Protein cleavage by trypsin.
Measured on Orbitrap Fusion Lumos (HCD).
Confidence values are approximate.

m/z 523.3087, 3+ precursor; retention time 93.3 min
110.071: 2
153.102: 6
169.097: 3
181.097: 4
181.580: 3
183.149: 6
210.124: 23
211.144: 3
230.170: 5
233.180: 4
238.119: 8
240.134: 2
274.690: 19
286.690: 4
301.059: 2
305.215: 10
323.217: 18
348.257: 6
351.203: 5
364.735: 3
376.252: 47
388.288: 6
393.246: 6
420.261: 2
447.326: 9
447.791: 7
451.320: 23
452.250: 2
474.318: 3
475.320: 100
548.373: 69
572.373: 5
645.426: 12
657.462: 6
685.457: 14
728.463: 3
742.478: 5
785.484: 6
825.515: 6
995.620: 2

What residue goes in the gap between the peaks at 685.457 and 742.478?
The gap equals 57.021 and corresponds to glycine (G), which has a residue mass of 57.021.

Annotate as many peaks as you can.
{"y1": 451.320, "y2": 548.373, "y2^2": 274.690, "y3": 645.426, "y3^2": 323.217, "b1": 376.252, "b2": 475.320, "b3": 572.373, "b4": 685.457, "b5": 742.478, "y4-H3PO4": 728.463, "y4-H3PO4^2": 364.735, "y5-H3PO4": 785.484, "y5-H3PO4^2": 393.246, "y7-H3PO4": 995.620, "b6-H3PO4": 825.515, "a1": 348.257, "a2": 447.326, "a4": 657.462, "int(PI-CO)": 183.149, "int(PI)": 211.144, "intact tag": 305.215}

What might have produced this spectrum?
{"[+304.2071]-AVPIGT[+79.9663]PPK[+304.2071]": "99%"}